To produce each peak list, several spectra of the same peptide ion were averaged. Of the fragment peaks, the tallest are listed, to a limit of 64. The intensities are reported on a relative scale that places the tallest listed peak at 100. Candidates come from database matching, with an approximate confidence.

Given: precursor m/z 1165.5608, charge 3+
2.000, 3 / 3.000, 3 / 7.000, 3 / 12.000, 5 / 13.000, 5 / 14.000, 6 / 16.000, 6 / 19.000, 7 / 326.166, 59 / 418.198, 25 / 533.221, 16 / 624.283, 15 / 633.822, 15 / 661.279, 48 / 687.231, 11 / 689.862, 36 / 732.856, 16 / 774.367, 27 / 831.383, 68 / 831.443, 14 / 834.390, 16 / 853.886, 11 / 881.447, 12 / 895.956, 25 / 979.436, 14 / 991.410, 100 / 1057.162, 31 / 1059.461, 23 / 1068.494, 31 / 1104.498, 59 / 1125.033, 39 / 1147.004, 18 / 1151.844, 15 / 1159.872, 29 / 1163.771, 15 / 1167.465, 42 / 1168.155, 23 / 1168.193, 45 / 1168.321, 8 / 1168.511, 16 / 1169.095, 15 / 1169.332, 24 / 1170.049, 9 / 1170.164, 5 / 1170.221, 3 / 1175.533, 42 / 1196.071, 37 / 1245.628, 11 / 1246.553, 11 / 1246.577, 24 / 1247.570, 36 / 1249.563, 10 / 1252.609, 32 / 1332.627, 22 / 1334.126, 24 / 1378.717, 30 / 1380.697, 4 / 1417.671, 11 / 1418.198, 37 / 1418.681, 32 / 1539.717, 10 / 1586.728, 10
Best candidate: PLDPPERPVTYLPENAC(+57.02)DALAAIC(+57.02)GIQDGEGR
Estimated probability: 90%
Modifications: carbamidomethylation on C17 and carbamidomethylation on C24; Formula: C149H236N42O51S2; Stretches of unproven order: P1-D3, P4-V9, T10-L12, P13-A19, G29-R32
Fragment assignments:
- y4, 418.20
- y5, 533.22
- y6, 661.28
- y7, 774.37
- y8, 831.38
- y9, 991.41
- y10, 1104.50
- y11, 1175.53
- y12, 1246.58
- y23 2+, 1247.57
- y29 3+, 1057.16
- b3, 326.17
- b12, 1378.72
- b12 2+, 689.86
- b19 2+, 1068.49
- b20 2+, 1125.03
- b22 2+, 1196.07
- b23 2+, 1252.61
- b24 2+, 1332.63
- b26 2+, 1417.67
- parent-NH3 3+, 1159.87
- int. PENAC(+57.02)D, 687.23

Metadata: This one is from Zea mays. Method used for fragmentation: CID.